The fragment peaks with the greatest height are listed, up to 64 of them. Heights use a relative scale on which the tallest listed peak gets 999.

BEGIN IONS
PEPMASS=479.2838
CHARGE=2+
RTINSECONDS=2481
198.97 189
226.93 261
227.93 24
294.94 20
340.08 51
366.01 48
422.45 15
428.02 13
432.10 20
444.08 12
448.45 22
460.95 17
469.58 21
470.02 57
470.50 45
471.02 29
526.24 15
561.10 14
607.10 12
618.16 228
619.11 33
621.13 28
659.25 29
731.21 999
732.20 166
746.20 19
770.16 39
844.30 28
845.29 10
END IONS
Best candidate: LLLGEGVEK - high
Modifications: none; Calculated monoisotopic mass: 956.5542 Da; Precursor mass error: -1.3 ppm; Explained intensity: 85%; Neutral mass: 956.553 Da
Identified fragments:
  618.16 y6
  731.21 y7
  366.01 y7^2
  844.30 y8
  226.93 b2
  340.08 b3
  526.24 b5
  198.97 a2
  470.02 p-H2O^2
  619.11 y6 13C
  732.20 y7 13C
  845.29 y8 13C

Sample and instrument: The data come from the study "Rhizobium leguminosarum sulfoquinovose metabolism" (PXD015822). Source species: Rhizobium cf. leguminosarum. Conditions of this sample: material: whole cell lysate; treatment: sulfoquinovose. Proteolysis: trypsin. Tandem mass spectra were obtained on LTQ Orbitrap Elite by means of CID fragmentation. Fragment tolerance: 0.5 m/z.